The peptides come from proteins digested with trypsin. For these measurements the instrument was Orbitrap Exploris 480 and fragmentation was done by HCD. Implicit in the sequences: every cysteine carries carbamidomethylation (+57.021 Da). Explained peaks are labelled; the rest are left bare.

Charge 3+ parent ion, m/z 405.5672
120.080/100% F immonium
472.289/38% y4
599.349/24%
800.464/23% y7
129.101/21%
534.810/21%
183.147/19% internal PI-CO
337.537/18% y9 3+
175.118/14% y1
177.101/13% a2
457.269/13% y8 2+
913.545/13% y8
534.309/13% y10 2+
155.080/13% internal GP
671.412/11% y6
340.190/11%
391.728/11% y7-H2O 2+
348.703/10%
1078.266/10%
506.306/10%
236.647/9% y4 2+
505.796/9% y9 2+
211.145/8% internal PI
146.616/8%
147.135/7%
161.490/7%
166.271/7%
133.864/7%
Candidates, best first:
1) FGPIEAKPLSR 0.99
PTMs: none | Chemical formula: C56H91N15O15 | Theoretical neutral mass: 1213.6819 Da | Error: -1.8 ppm | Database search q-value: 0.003 | Neutral mass: 1213.680 Da | Residues the ladder does not order: A6-K7, P8-S10